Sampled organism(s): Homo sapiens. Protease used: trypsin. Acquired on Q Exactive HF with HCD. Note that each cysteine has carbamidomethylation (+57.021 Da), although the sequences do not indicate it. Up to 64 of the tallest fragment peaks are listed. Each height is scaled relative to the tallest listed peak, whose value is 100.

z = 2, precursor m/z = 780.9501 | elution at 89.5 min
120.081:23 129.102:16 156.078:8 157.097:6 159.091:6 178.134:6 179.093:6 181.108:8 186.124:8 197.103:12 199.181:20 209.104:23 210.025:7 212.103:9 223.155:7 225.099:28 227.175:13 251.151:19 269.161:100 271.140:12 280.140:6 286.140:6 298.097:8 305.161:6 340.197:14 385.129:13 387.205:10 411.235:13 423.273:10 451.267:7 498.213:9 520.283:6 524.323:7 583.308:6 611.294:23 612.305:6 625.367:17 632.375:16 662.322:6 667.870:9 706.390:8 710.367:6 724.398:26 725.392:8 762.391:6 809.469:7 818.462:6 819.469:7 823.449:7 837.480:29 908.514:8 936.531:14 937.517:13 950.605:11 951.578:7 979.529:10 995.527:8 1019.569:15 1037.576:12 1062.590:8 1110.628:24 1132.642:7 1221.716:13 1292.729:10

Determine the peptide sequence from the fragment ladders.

A precursor at m/z 780.9501 with charge 2+ means a neutral mass of 1559.886 Da.

The y series goes from the C-terminus, and its starting value is water plus a proton (19.018):
y2 269.161: +250.143 = a gap consistent with H + L/I
y3 340.197: +71.036 = A
y4 411.235: +71.038 = A
y5 524.323: +113.088 = L/I
y6 625.367: +101.044 = T
y ion 950.605: +325.238 = a stretch of undetermined residues
y ion 1110.628: +160.023 = C(+57.02)
From the last y ion to the intact peptide (MH+): 450.26 = a stretch of undetermined residues

b series | from N-terminus | start H+ (1.007):
b2 227.175: +226.168 = a gap consistent with L/I + L/I
b4 451.267: +224.092 = a gap consistent with H + S
b5 611.294: +160.027 = C(+57.02)
b7 837.480: +226.186 = a gap consistent with L/I + L/I
b8 936.531: +99.051 = V
b9 1037.576: +101.045 = T
b11 1221.716: +184.140 = a gap consistent with A + L/I
From the end of the b ladder to the whole peptide (MH+, less water): 321.17 = a stretch of undetermined residues

These steps get as far as {226.168}{224.092}C{226.186}VTLAA{250.143}, leaving the gaps open. Each L may be isoleucine.

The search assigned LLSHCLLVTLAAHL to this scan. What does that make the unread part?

The gap of 226.168 is LL, calculated 226.168.
The gap of 224.092 is SH, calculated 224.091.
The gap of 226.186 is LL, calculated 226.168.
The gap of 250.143 is HL, calculated 250.143.
Calculated mass 1559.886 Da; observed 1559.886 Da.

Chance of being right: 0.99
Assigned peaks: 269.161 y2, 340.197 y3, 411.235 y4, 524.323 y5, 625.367 y6, 950.605 y9, 1110.628 y10, 667.870 y12++, 724.398 y13++, 227.175 b2, 451.267 b4, 611.294 b5, 837.480 b7, 936.531 b8, 1037.576 b9, 1221.716 b11, 1292.729 b12, 251.151 y2-H2O, 819.469 b7-H2O, 1019.569 b9-H2O, 1132.642 b10-H2O, 706.390 b13-H2O++, 199.181 a2, 423.273 a4, 809.469 a7, 181.108 internal AH-CO, 197.103 internal SH-CO, 209.104 internal AH, 225.099 internal SH, 280.140 internal AAH, 298.097 internal HC, 385.129 internal SHC, 387.205 internal CLL, 498.213 internal LSHC